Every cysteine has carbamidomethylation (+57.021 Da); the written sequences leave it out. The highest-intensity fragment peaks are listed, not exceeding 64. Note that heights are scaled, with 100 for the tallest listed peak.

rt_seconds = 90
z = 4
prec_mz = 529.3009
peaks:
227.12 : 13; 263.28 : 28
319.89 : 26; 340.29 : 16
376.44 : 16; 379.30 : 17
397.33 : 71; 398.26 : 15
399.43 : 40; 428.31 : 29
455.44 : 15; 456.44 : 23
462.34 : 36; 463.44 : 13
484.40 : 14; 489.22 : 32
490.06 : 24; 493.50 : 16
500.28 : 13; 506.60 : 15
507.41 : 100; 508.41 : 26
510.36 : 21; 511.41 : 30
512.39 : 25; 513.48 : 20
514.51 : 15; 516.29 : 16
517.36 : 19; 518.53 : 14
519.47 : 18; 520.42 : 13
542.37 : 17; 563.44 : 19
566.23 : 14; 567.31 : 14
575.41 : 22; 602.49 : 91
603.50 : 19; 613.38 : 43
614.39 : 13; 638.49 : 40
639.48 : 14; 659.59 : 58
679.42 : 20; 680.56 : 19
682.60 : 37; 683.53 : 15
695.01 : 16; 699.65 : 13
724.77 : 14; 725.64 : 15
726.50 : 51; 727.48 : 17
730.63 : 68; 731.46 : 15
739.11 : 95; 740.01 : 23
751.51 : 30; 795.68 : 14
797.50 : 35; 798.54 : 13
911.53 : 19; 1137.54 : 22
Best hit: APM[+15.9949]ILALANPEPEILPPLAK
Chance of being right: 99%
PTMs: oxidation on M3
Elemental formula: C98H164N22O27S
Theoretical neutral mass: 2113.1857 Da
Precursor error: -5.3 ppm
Bonds covered: 10 of 19
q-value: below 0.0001
Observed mass: 2113.174 Da
Order not fixed by the main ion series: A1-L5, P10-E11, P12-E13, P17-K20
Assigned peaks: 263.28 [y5++], 319.89 [y6++], 376.44 [y7++], 399.43 [b8++], 428.31 [y4+], 507.41 [y5-H2O+], 508.41 [y5-H2O+ M+1], 542.37 [b5+], 602.49 [y11++], 613.38 [b6+], 614.39 [b6+ M+1], 638.49 [y6+], 639.48 [y6+ M+1], 659.59 [y12++], 682.60 [b13++], 695.01 [y13++], 726.50 [b7+], 727.48 [b7+ M+1], 739.11 [b14++], 751.51 [y7+], 795.68 [b15++], 797.50 [b8+], 798.54 [b8+ M+1], 911.53 [b9+], 1137.54 [b11+]

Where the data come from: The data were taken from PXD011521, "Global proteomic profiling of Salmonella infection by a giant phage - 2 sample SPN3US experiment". Protease for the digest: trypsin. Measured on LTQ Orbitrap Velos. Expect fragment mass errors of up to 0.5 m/z.